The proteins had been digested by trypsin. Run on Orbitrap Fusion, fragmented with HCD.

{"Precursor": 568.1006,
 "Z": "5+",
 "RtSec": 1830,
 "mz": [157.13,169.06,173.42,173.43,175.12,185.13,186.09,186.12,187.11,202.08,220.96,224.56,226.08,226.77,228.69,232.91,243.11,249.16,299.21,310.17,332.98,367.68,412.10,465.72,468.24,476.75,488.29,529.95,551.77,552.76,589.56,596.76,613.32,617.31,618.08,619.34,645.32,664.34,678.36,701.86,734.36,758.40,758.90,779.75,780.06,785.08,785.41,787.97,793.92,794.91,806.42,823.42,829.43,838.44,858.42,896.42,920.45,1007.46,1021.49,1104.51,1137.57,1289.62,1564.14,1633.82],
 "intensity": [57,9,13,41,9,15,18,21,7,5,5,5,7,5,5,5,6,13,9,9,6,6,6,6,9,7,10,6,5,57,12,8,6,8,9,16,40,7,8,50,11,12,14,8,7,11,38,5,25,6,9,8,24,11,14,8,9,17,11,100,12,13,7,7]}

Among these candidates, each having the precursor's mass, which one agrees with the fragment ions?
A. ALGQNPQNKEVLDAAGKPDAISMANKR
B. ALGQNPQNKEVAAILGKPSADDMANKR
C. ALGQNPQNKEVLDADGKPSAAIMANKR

Candidate B, ALGQNPQNKEVAAILGKPSADDMANKR. Count of matched b and y ions: 7 for A, 18 for B and 7 for C.

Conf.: secure
Ions assigned: 175.12: y1 +R, 488.29: y4 +ANK, 619.34: y5 +M, 310.17: y5++, 734.36: y6 +D, 367.68: y6++, 1007.46: y9 +SAD, 1104.51: y10 +P, 552.76: y10++, 1289.62: y12 +GK, 645.32: y12++, 701.86: y13++ +L, 468.24: y13+++, 758.40: y14++ +I, 793.92: y15++ +A, 829.43: y16++ +A, 785.08: y22+++, 185.13: b2 +AL, 785.41: y15-NH3++, 617.31: b12-NH3++, 157.13: a2, 186.09: GQ internal, 186.12: GK internal, 243.11: QN internal, 299.21: LGK internal, 758.90: y14++ iso1